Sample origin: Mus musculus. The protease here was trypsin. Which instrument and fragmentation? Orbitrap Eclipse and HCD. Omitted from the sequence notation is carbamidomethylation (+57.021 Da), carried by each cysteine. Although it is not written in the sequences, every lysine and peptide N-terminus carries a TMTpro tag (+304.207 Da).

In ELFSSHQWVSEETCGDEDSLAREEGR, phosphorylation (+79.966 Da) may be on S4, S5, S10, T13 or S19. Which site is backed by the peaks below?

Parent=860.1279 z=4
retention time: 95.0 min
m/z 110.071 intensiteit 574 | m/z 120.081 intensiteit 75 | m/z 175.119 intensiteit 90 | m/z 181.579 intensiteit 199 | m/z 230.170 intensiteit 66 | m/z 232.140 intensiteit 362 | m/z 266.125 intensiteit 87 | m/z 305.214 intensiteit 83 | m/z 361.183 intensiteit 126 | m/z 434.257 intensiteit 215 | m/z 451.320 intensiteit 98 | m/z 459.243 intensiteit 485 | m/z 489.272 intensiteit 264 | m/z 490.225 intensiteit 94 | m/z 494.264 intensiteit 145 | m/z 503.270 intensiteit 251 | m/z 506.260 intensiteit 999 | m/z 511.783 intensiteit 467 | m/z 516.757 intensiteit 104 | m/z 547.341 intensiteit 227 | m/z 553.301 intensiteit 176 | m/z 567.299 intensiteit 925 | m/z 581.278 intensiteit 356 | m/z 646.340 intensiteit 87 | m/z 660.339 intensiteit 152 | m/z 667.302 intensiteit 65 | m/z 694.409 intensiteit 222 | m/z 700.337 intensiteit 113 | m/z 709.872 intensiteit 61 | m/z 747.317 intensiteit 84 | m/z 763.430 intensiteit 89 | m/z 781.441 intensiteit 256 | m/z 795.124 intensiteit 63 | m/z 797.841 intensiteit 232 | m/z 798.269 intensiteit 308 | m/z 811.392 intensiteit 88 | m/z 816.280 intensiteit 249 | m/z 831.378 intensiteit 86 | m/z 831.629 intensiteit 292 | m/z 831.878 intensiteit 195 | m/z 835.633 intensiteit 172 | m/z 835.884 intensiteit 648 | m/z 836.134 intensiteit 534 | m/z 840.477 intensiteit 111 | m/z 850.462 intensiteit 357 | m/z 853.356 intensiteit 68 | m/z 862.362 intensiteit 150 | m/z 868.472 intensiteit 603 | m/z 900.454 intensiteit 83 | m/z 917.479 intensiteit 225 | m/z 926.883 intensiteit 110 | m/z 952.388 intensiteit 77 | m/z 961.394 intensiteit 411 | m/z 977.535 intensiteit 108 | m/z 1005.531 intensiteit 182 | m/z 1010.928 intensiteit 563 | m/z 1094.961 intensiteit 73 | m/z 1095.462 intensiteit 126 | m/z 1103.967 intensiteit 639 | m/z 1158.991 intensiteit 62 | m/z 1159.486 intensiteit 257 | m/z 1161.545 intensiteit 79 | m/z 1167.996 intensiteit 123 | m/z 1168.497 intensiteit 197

Ion evidence (y14++ at 797.841, y15++ at 862.362 and y16++ at 926.883) fits S10, not T13. The fragment evidence, b6++ at 503.270, b7++ at 567.299 and b5 at 868.472, agrees with S10 but not with S5. S10, not S4, is consistent with b7++ at 567.299, b4 at 781.441 and b5 at 868.472. The position is S10, as in ELFSSHQWVS(+79.97)EETCGDEDSLAREEGR.

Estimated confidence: near certain, 99%
Fragment matches:
mz,ion
110.071,imm(H)
120.081,imm(F)
175.119,y1
232.140,y2
266.125,internal HQ
305.214,tag ion
361.183,y3
434.257,b1
459.243,y8++
490.225,y4
494.264,b6-H2O++
503.270,b6++
516.757,y9++
547.341,b2
567.299,b7++
581.278,y10++
660.339,b8++
667.302,y12++
694.409,b3
700.337,y6-NH3
709.872,b9++
747.317,y13++
763.430,b4-H2O
781.441,b4
797.841,y14++
835.633,precursor-H3PO4++++
835.884,precursor-H3PO4++++ isotope
836.134,precursor-H3PO4++++ 2nd isotope
840.477,a5
850.462,b5-H2O
853.356,y15-H2O++
862.362,y15++
868.472,b5
900.454,y8-NH3
917.479,y8
926.883,y16++
961.394,y17-H3PO4++
977.535,a6
1005.531,b6
1010.928,y18-H3PO4++
1103.967,y19-H3PO4++
1161.545,y10
1167.996,y20-H3PO4++
1168.497,y20-H3PO4++ isotope